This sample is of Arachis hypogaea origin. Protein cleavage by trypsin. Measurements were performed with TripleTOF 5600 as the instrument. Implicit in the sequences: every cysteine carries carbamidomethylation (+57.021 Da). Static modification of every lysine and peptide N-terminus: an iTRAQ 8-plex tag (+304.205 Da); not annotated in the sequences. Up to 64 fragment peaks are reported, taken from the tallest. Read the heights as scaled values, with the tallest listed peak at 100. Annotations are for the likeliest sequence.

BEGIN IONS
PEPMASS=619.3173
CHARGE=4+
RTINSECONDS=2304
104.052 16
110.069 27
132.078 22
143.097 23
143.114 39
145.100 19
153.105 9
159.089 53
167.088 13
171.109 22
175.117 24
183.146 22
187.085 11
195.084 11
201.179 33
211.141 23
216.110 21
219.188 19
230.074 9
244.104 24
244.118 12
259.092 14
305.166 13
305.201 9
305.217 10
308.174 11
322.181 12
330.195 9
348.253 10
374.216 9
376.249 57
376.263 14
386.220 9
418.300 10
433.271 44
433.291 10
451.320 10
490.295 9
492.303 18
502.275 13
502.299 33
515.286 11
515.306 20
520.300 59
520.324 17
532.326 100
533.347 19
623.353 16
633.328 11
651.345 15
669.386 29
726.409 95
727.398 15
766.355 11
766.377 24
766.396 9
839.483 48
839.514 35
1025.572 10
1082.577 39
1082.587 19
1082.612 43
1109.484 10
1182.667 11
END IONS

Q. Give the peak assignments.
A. 175.117 is y1, 322.181 is y2, 532.326 is y4, 669.386 is y5, 726.409 is y6, 839.483 is y7, 1025.572 is y8, 1082.587 is y9, 376.249 is b1, 433.271 is b2, 520.300 is b3, 651.345 is b4, 766.377 is b5, 1109.484 is b9, 305.166 is y2-NH3, 515.306 is y4-NH3, 502.299 is b3-H2O, 633.328 is b4-H2O, 348.253 is a1, 492.303 is a3, 623.353 is a4, 308.174 is internal LGH, 104.052 is imm(M), 110.069 is imm(H)

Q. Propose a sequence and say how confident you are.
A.
- AGSMDNGDGIAVGWLGHPIFR (firm)

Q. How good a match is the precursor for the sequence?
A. Taking 619.3193 as the calculated m/z, the error equals -3.2 ppm.